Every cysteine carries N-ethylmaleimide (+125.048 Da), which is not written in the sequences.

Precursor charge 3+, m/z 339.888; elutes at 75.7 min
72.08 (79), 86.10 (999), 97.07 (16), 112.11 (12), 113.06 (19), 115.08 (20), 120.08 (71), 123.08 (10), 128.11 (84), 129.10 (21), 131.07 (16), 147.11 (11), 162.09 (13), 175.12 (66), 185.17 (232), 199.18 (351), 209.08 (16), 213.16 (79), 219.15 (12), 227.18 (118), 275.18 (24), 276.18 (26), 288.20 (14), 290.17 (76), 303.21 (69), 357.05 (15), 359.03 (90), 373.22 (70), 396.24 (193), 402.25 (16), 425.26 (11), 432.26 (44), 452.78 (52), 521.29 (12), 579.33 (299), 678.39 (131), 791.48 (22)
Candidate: LILVFEKR, probability 99%
Molecular formula: C49H84N12O11; Monoisotopic mass: 1016.6383 Da; Matched intensity: 85%; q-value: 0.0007; Protein: LD41978p (Dmel\CG11964, Q9VHJ7); Location: 109-116; Observed mass: 1016.642 Da
Assigned peaks: 72.08 (imm V) | 86.10 (imm L/I) | 120.08 (imm F) | 175.12 (y1+) | 185.17 (internal LV-CO) | 199.18 (a2+) | 213.16 (internal LV) | 227.18 (b2+) | 290.17 (y4++) | 303.21 (y2+) | 396.24 (y6++) | 432.26 (y3+) | 452.78 (y7++) | 579.33 (y4+) | 678.39 (y5+) | 791.48 (y6+)

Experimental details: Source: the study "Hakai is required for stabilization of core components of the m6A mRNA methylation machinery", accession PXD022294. The sample was taken from Drosophila melanogaster. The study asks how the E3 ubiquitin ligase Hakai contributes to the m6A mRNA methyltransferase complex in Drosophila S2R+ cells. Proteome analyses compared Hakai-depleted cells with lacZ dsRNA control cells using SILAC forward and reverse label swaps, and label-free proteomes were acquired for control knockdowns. The sample: strain: S2R+; material: cells; silac mix: Hakai knockdown (heavy) vs lacZ control knockdown (light), forward. Digestion enzyme: trypsin. The instrument in this experiment was Q Exactive Plus; ions were fragmented by HCD.